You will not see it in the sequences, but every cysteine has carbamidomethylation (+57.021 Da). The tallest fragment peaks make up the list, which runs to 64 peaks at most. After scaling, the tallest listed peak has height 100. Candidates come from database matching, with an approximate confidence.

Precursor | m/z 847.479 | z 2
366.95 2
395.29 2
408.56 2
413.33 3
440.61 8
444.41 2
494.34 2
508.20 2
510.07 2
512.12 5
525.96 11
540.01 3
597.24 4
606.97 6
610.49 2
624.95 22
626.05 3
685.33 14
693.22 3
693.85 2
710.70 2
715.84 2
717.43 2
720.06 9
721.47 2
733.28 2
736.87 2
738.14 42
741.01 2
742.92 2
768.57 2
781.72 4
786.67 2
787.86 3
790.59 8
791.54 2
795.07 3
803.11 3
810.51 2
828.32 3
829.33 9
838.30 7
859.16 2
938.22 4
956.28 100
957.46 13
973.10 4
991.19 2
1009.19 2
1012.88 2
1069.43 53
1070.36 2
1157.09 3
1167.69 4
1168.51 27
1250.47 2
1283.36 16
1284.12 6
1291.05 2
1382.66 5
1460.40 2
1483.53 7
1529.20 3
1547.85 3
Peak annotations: 508.20 b5-H2O, 525.96 b5, 597.24 a6, 624.95 b6, 626.05 b6 M+1, 685.33 y7, 720.06 b7-H2O, 738.14 b7, 790.59 y16^2, 838.30 parent-H2O^2, 859.16 y9, 938.22 y10-H2O, 956.28 y10, 957.46 y10 M+1, 1009.19 b10, 1069.43 y11, 1070.36 y11 M+1, 1168.51 y12, 1250.47 b13, 1283.36 y13, 1382.66 y14, 1460.40 b15, 1483.53 y15
Plausible peptides:
* IPTVDVLPSSPSGPLSK 0.99
Elemental formula: C76H128N18O25; Source protein: PTS system glucitol/sorbitol-specific IIC component (C8U37_11151, A0A2T5IJG2); Observed mass: 1692.943 Da; Stretches of unproven order: P11-G13, P14-L15, S16-K17

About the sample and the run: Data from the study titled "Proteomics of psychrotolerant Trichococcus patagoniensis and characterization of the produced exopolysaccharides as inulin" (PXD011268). Species sampled: Trichococcus patagoniensis. Conditions of this sample: strain: DSM 18806T; material: cells; treatment: growth at 0 °C; extract: French press lysate, in-gel tryptic digest; fraction: gel slice c. Protein cleavage by trypsin. The spectra come from LTQ Orbitrap, and fragmentation was by CID. Expect fragment mass errors of up to 0.5 m/z.